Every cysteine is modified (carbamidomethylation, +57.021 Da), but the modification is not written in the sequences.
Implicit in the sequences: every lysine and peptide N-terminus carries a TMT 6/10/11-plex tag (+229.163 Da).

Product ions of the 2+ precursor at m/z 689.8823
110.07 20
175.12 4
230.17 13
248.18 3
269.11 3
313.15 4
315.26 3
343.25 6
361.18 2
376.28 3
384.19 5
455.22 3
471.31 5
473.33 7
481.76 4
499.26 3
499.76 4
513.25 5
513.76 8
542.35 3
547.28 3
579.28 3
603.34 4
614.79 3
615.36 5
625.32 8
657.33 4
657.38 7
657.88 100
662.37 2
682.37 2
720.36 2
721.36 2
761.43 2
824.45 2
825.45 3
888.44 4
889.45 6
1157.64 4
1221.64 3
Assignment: LQAM(+15.99)GCPK (prob. 0.90)
Modified residues: oxidation on M4 | Monoisotopic mass: 1377.7514 Da | Mass error: -1.0 ppm | Matched intensity: 50% | Neutral mass: 1377.750 Da | Residues the ladder does not order: M4-C6
Fragment assignments: 657.88 -> prec-CH4SO^2; 230.17 -> intact tag; 473.33 -> y(2); 343.25 -> b(1); 471.31 -> b(2); 376.28 -> y(1); 315.26 -> a(1); 542.35 -> b(3)

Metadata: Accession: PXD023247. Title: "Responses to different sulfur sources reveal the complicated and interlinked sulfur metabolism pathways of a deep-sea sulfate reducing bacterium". The biological material was derived from Oceanidesulfovibrio marinus. Conditions of this sample: run type: fraction series; strain: CS1; material: cells. Proteins were digested with trypsin. The measurements used Q Exactive Plus as the mass spectrometer and HCD for fragmentation.